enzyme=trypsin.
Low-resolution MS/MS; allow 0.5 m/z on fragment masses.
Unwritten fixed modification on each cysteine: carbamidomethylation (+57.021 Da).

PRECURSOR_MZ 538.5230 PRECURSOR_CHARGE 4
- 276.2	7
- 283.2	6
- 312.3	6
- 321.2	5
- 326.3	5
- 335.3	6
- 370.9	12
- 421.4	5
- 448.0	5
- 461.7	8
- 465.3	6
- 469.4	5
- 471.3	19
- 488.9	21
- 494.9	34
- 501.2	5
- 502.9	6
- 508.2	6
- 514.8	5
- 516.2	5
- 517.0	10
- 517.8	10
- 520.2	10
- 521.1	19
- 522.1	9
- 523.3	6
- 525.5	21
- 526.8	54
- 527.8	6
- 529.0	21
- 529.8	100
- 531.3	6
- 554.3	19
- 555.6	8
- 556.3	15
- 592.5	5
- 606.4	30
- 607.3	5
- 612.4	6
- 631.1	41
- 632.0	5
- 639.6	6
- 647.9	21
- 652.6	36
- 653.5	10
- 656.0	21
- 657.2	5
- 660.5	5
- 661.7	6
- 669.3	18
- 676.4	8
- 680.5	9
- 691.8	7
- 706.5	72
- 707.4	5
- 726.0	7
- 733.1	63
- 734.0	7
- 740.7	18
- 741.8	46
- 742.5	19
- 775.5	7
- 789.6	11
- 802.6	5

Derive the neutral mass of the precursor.
2150.063 Da, where the mass equals 4 times (m/z − 1.00728).

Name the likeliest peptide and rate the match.
NKPESLATVDEQWVAQHAK (prob. 90%)

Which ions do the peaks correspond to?
554.3 y5; 606.4 y10^2; 656.0 y11^2; 706.5 y12^2; 741.8 y13^2; 556.3 b5; 370.9 b7^2; 789.6 y14-H2O^2; 312.3 a3; 669.3 b6 or b18^3

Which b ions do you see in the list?
b5 and b7.

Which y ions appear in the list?
y5, y10, y11, y12 and y13.

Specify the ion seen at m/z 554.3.
mz=554.3; ion=y5; description=the last 5 residues (AQHAK), charge 1+

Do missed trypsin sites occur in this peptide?
None present.